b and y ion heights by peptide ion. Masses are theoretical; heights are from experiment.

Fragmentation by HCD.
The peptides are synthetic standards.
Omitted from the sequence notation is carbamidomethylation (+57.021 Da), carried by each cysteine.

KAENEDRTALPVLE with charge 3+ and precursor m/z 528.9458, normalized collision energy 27
mz 148.060 int 29 ion y1
mz 200.139 int 1 ion b2
mz 261.145 int 23 ion y2
mz 329.182 int 1 ion b3
mz 457.266 int 2 ion y4
mz 508.244 int 2 ion b9++
mz 564.786 int 35 ion b10++
mz 613.312 int 23 ion b11++
mz 662.846 int 100 ion b12++
mz 719.388 int 27 ion b13++
mz 1015.480 int 1 ion b9
mz 1128.564 int 3 ion b10
mz 1324.686 int 1 ion b12

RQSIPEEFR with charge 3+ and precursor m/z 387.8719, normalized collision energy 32
mz 143.087 int 1 ion b2++
mz 175.119 int 25 ion y1
mz 186.603 int 2 ion b3++
mz 226.119 int 2 ion y3++
mz 285.167 int 36 ion b2
mz 322.187 int 47 ion y2
mz 339.166 int 30 ion y5++
mz 372.199 int 100 ion b3
mz 451.230 int 35 ion y3
mz 485.283 int 32 ion b4
mz 580.273 int 53 ion y4
mz 677.325 int 88 ion y5
mz 711.378 int 1 ion b6
mz 790.409 int 1 ion y6

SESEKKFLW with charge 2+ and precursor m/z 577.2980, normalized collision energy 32
mz 205.097 int 100 ion y1
mz 217.082 int 71 ion b2
mz 304.114 int 13 ion b3
mz 318.181 int 25 ion y2
mz 345.177 int 6 ion b6++
mz 418.711 int 4 ion b7++
mz 433.157 int 6 ion b4
mz 469.261 int 56 ion y7++
mz 475.253 int 14 ion b8++
mz 533.782 int 11 ion y8++
mz 561.251 int 4 ion b5
mz 689.346 int 15 ion b6
mz 721.440 int 24 ion y5
mz 836.415 int 33 ion b7
mz 850.482 int 9 ion y6
mz 937.514 int 42 ion y7
mz 949.499 int 44 ion b8

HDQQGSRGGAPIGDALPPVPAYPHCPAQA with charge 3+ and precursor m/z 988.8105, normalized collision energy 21
mz 218.114 int 1 ion y2
mz 253.093 int 2 ion b2
mz 381.152 int 1 ion b3
mz 386.203 int 4 ion y4
mz 497.726 int 1 ion b10++
mz 509.210 int 1 ion b4
mz 546.234 int 2 ion y5
mz 556.253 int 1 ion y10++
mz 602.794 int 3 ion b12++
mz 631.305 int 1 ion b13++
mz 654.314 int 1 ion y12++
mz 688.819 int 7 ion b14++
mz 702.840 int 87 ion y13++
mz 724.337 int 17 ion b15++
mz 759.382 int 1 ion y14++
mz 780.346 int 5 ion y7
mz 780.879 int 100 ion b16++
mz 829.406 int 11 ion b17++
mz 877.932 int 1 ion b18++
mz 927.466 int 19 ion b19++
mz 943.409 int 1 ion y8
mz 985.993 int 1 ion y19++
mz 994.445 int 2 ion b10
mz 1011.511 int 1 ion b21++
mz 1093.043 int 3 ion b22++
mz 1111.499 int 13 ion y10
mz 1210.099 int 1 ion b24++
mz 1228.611 int 1 ion y25++
mz 1290.114 int 2 ion b25++
mz 1307.620 int 5 ion y12
mz 1356.669 int 2 ion y27++
mz 1376.630 int 1 ion b14
mz 1404.673 int 34 ion y13
mz 1414.183 int 1 ion y28++
mz 1447.667 int 1 ion b15
mz 1517.757 int 1 ion y14
mz 1560.751 int 24 ion b16
mz 1588.794 int 1 ion y15

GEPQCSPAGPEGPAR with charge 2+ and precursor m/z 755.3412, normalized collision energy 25
mz 175.119 int 1 ion y1
mz 187.071 int 1 ion b2
mz 284.124 int 1 ion b3
mz 343.209 int 1 ion y3
mz 400.230 int 2 ion y4
mz 412.183 int 1 ion b4
mz 426.222 int 1 ion y9++
mz 529.273 int 1 ion y5
mz 549.753 int 1 ion y11++
mz 572.213 int 3 ion b5
mz 613.783 int 1 ion y12++
mz 626.326 int 2 ion y6
mz 659.245 int 4 ion b6
mz 662.309 int 100 ion y13++
mz 683.347 int 3 ion y7
mz 726.830 int 1 ion y14++
mz 754.384 int 1 ion y8
mz 756.298 int 1 ion b7
mz 827.335 int 1 ion b8
mz 851.437 int 10 ion y9
mz 884.357 int 1 ion b9
mz 938.469 int 6 ion y10
mz 981.409 int 1 ion b10
mz 1098.500 int 5 ion y11
mz 1110.452 int 1 ion b11
mz 1167.474 int 1 ion b12
mz 1226.558 int 1 ion y12
mz 1323.611 int 1 ion y13
mz 1335.563 int 1 ion b14

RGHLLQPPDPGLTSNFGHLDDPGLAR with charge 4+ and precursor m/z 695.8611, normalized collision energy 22
mz 175.119 int 1 ion y1
mz 232.640 int 1 ion b4++
mz 257.161 int 1 ion y5++
mz 289.182 int 3 ion b5++
mz 351.189 int 1 ion b3
mz 353.211 int 45 ion b6++
mz 401.738 int 8 ion b7++
mz 450.264 int 1 ion b8++
mz 464.273 int 2 ion b4
mz 497.259 int 1 ion y9++
mz 500.579 int 1 ion y14+++
mz 507.778 int 12 ion b9++
mz 513.314 int 13 ion y5
mz 556.304 int 1 ion b10++
mz 577.357 int 10 ion b5
mz 584.815 int 2 ion b11++
mz 589.632 int 12 ion y17+++
mz 599.304 int 1 ion y11++
mz 628.341 int 1 ion y6
mz 641.357 int 2 ion b12++
mz 656.326 int 1 ion y12++
mz 660.325 int 2 ion y19+++
mz 680.025 int 1 ion b19+++
mz 692.676 int 100 ion y20+++
mz 699.842 int 2 ion y13++
mz 705.415 int 50 ion b6
mz 735.363 int 2 ion y21+++
mz 743.368 int 1 ion y7
mz 750.365 int 5 ion y14++
mz 756.710 int 4 ion b21+++
mz 806.908 int 1 ion y15++
mz 856.438 int 1 ion y24+++
mz 856.452 int 1 ion y8
mz 883.945 int 13 ion y17++
mz 941.458 int 2 ion y18++
mz 989.984 int 7 ion y19++
mz 1014.548 int 3 ion b9
mz 1038.511 int 16 ion y20++